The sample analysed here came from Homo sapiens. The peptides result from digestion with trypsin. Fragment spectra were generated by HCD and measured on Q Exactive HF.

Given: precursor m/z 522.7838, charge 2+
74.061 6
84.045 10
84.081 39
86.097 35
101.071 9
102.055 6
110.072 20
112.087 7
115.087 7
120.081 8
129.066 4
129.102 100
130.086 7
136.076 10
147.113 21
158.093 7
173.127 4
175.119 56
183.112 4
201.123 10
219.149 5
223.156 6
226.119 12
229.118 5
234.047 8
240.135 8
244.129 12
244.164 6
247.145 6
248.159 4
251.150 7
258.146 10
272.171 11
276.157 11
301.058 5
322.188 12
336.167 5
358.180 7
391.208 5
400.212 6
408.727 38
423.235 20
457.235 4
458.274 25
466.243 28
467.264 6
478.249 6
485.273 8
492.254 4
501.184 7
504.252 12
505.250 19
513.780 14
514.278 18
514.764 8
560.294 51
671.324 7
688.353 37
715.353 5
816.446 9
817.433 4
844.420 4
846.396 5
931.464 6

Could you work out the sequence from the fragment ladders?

The neutral mass of the precursor (m/z 522.7838, 2+) is 1043.553 Da.

y ladder, read from the C-terminal end, beginning with water plus a proton (19.018):
y1 175.119: +156.101 = R
y2 322.188: +147.069 = F
y3 423.235: +101.047 = T
y4 560.294: +137.059 = H
y5 688.353: +128.059 = Q
y6 816.446: +128.093 = K
Last y -> MH+ (whole peptide): 228.11 = a gap consistent with D + L/I, or E + V

Reading the b ions from the N-terminus, with a proton (1.007) as the start:
b2 229.118: +228.111 = a gap consistent with D + L/I, or E + V, or M + P
b4 485.273: +256.155 = a gap consistent with K + Q

The steps fix (228.111 Da)KQHTFR, where a mass stands for residues that they leave open.

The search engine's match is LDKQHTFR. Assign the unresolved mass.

- LD: calculated 228.111, observed 228.111
Peptide mass: 1043.551 Da (calculated).

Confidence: 0.99
Explained peaks: Imm-T (74.06), Imm-Q-NH3 (84.05), Imm-K-NH3 (84.08), Imm-L/I (86.10), Imm-Q (101.07), Imm-H (110.07), Imm-R-NH3 (112.09), Imm-F (120.08), y1-NH3 (158.09), y1 (175.12), a2 (201.12), b2 (229.12), DK internal (244.13), y2 (322.19), y5-NH3++ (336.17), y6-NH3++ (400.21), y6++ (408.73), y3 (423.24), y7-H2O++ (457.24), y7++ (466.24), b4-H2O (467.26), b4 (485.27), prec-H2O++ (513.78), y4 (560.29), y5-NH3 (671.32), y5 (688.35), y6 (816.45)